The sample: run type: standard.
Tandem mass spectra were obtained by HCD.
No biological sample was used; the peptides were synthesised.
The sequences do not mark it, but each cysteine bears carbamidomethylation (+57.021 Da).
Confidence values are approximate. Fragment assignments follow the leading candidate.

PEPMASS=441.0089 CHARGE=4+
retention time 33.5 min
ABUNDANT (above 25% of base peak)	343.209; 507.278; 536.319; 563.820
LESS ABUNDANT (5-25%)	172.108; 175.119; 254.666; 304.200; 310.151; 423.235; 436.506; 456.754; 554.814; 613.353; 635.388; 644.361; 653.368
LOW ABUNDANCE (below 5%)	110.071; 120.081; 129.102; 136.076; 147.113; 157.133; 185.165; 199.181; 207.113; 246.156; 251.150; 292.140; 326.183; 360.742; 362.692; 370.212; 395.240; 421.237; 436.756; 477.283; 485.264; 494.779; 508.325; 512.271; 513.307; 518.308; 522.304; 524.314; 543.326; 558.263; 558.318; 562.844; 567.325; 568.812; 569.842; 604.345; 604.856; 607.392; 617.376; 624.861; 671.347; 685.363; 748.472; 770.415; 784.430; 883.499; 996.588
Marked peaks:
175.119 y1 +R
246.156 y2 +A
343.209 y3 +P
172.108 y3²⁺
685.363 y7
421.237 y8²⁺ +R
456.754 y9²⁺ +A
507.278 y10²⁺ +T
563.820 y11²⁺ +L
613.353 y12²⁺ +V
310.151 b3 +ATH
423.235 b4 +L
536.319 b5 +L
635.388 b6 +V
748.472 b7 +L
624.861 b12²⁺
653.368 b13²⁺ +G
326.183 y3-NH3
554.814 y11-H2O²⁺
604.345 y12-H2O²⁺
292.140 b3-H2O
518.308 b5-H2O
617.376 b6-H2O
644.361 b13-H2O²⁺
395.240 a4
508.325 a5
607.392 a6
436.506 prec-H2O⁴⁺
436.756 prec-NH3⁴⁺
251.150 int. HL
110.071 imm(H)
Shortlist:
1. ATHLLVLTARDGGLPAR (firm)
Modified residues: none
Calculated monoisotopic mass: 1760.0057 Da
Explained intensity: 82%
Cleavages seen: 13 of 16
Observed mass: 1760.006 Da